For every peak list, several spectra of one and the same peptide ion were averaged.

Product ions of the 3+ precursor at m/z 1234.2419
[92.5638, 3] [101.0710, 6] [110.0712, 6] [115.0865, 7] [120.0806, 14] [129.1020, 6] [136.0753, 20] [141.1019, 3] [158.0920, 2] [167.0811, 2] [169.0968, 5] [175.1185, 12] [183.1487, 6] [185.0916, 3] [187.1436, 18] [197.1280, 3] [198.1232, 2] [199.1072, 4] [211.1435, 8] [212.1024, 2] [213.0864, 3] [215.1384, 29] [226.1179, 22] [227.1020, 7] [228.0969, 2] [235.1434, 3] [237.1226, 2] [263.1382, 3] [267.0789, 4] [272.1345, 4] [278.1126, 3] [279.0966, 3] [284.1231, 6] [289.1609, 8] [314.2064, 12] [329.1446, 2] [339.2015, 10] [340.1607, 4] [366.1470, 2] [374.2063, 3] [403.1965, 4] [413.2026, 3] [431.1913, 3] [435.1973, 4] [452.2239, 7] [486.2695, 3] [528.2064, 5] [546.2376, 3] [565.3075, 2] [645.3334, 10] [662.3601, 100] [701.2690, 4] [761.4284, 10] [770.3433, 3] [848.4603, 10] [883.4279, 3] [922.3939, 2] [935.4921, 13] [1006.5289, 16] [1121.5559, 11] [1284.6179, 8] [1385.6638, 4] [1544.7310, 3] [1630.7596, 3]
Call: TLVYCSEGSPEGFNPQLFTSGTTYDASSVPLYNR
Confidence: 90%
Modifications: none | Formula: C164H242N40O56S | Monoisotopic mass: 3699.7039 Da | Protein match: Dipeptide-binding protein (dppA, P23847) | Location: 30-63 | Species: Escherichia coli | Residues whose order the peaks leave open: T1-L2, Y4-T19, S20-T22
Peak assignments:
immonium Q	101.0710
immonium F	120.0806
immonium Y	136.0753
y1-NH3+	158.0920
int. SP-H2O	167.0811
y1+	175.1185
int. PL-CO	183.1487
int. SP	185.0916
a2+	187.1436
b2-H2O+	197.1280
int. PQ-CO	198.1232
int. PE-CO	199.1072
int. PL	211.1435
int. NP	212.1024
b2+	215.1384
int. PQ	226.1179
int. PE	227.1020
int. VY-CO	235.1434
int. VY	263.1382
int. YC	267.0789
y2-NH3+	272.1345
int. YN	278.1126
int. YD	279.0966
int. PEG	284.1231
y2+	289.1609
b3+	314.2064
int. PQL	339.2015
int. NPQ	340.1607
int. VYC	366.1470
int. PLY	374.2063
int. PEGF	431.1913
y3-NH3+	435.1973
y3+	452.2239
int. PQLF	486.2695
y4+	565.3075
y5-NH3+	645.3334
y5+	662.3601
y6+	761.4284
y7+	848.4603
b9-H2O+	922.3939
y8+	935.4921
y9+	1006.5289
y10+	1121.5559
y11+	1284.6179
y12+	1385.6638
y15+	1630.7596

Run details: Species: Escherichia coli. Method used for fragmentation: HCD.